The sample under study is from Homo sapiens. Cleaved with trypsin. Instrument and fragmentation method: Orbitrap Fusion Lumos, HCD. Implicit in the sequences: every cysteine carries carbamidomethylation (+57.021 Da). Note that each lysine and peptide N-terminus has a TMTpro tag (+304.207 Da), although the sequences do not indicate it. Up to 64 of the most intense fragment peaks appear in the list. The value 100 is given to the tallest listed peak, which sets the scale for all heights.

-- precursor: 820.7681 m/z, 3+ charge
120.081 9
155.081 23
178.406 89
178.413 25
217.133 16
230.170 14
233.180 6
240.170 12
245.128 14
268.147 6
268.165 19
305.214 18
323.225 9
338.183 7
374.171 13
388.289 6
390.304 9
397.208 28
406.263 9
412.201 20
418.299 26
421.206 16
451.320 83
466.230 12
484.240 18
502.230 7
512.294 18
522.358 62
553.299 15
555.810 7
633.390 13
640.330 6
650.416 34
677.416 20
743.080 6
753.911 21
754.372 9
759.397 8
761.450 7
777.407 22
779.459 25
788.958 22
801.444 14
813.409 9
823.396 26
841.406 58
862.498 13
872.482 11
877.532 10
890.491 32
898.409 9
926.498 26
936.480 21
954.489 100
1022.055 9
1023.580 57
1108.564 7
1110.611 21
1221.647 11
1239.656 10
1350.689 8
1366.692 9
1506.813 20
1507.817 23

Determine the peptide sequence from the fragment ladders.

The precursor sits at m/z 820.7681 with charge 3+, so the neutral mass is 2459.282 Da.

y ions read from the C-terminal end; the starting point is water plus a proton (19.018):
y1 451.320: +432.302 = K(+304.21)
y2 522.358: +71.038 = A
y3 650.416: +128.058 = Q
y4 779.459: +129.043 = E
y6 1023.580: +244.121 = a gap that could be F + P, or L/I + M
y7 1110.611: +87.031 = S
y8 1239.656: +129.045 = E
y ion 1506.813: +267.157 = an unresolved gap
Final y -> MH+: 953.48 = an unresolved gap

b series | from N-terminus | start H+ (1.007):
b1 406.263: +405.256 = T with the terminal +304.21
b2 553.299: +147.036 = M(+15.99)
b3 640.330: +87.031 = S
b4 754.372: +114.042 = N
b5 841.406: +87.034 = S
b6 954.489: +113.083 = L/I
b8 1108.564: +154.075 = a gap that could be G + P
b9 1221.647: +113.083 = L/I
b10 1350.689: +129.042 = E

Sequence with mass gaps: TM(ox)SNSL[gap 154.075]LES[gap 244.121]EQAK. Each L may be isoleucine.

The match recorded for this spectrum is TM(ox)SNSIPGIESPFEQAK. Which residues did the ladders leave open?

154.075: PG, 154.074 by calculation
244.121: PF, 244.121 by calculation
Calculated mass 2459.286 Da; observed 2459.282 Da.

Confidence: firm
Peak annotations: 451.320 (y1), 522.358 (y2), 650.416 (y3), 779.459 (y4), 1023.580 (y6), 512.294 (y6++), 1110.611 (y7), 555.810 (y7++), 1239.656 (y8), 1506.813 (y11), 753.911 (y11++), 406.263 (b1), 553.299 (b2), 640.330 (b3), 754.372 (b4), 841.406 (b5), 954.489 (b6), 1108.564 (b8), 1221.647 (b9), 1350.689 (b10), 633.390 (y3-NH3), 761.450 (y4-H2O), 801.444 (y12-H2O++), 777.407 (b5-CH4SO), 823.396 (b5-H2O), 890.491 (b6-CH4SO), 936.480 (b6-H2O), 813.409 (a5), 926.498 (a6), 155.081 (internal PG), 217.133 (internal PF-CO), 245.128 (internal PF), 268.165 (internal IPG), 374.171 (internal PFE), 397.208 (internal PGIE), 484.240 (internal PGIES), 502.230 (internal PFEQ), 120.081 (immonium F), 305.214 (tag ion), 1507.817 (y11 isotope)